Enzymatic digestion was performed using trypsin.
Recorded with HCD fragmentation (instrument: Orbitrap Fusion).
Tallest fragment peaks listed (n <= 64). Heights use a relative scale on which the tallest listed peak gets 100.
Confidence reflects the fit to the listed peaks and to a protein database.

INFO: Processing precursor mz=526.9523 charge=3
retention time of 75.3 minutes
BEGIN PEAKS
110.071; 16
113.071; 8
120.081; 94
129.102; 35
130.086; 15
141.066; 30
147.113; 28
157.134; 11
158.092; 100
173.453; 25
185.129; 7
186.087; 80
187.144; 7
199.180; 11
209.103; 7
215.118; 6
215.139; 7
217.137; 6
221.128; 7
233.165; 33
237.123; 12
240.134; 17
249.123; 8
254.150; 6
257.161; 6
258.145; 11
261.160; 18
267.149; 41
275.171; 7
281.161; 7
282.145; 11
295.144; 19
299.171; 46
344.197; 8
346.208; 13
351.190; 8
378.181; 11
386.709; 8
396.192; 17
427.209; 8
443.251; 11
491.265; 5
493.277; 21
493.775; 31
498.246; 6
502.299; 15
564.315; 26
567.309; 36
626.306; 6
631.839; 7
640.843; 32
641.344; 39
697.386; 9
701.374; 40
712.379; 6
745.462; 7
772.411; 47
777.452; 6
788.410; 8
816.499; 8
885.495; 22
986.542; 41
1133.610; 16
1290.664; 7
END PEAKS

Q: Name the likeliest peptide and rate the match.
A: NAIFFTLAHAFAQK
Certainty: confident, 99%
Close rivals: n/a

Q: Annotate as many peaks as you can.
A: imm H at 110.071; imm F at 120.081; y1-H2O at 129.102; y1-NH3 at 130.086; y1 at 147.113; int AI-CO at 157.134; a2 at 158.092; int AI at 185.129; b2 at 186.087; int TL-CO at 187.144; int AH at 209.103; int TL at 215.139; int FT-CO at 221.128; int IF-CO at 233.165; int FT at 249.123; y2-H2O at 257.161; y2-NH3 at 258.145; int IF at 261.160; int FF-CO at 267.149; y2 at 275.171; b3-H2O at 281.161; b3-NH3 at 282.145; int FF at 295.144; b3 at 299.171; y3 at 346.208; y6++ at 351.190; int FFT-H2O at 378.181; y7++ at 386.709; int FFT at 396.192; int AHAF at 427.209; y8++ at 443.251; y4 at 493.277; y9++ at 493.775; y5 at 564.315; y10++ at 567.309; y11-H2O++ at 631.839; y11++ at 640.843; y11++ isotope at 641.344; y12++ at 697.386; y6 at 701.374; y7 at 772.411; y8 at 885.495; y9 at 986.542; y10 at 1133.610

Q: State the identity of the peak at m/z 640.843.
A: m/z 640.843 represents y11++, namely the last 11 residues (FFTLAHAFAQK), charge 2+.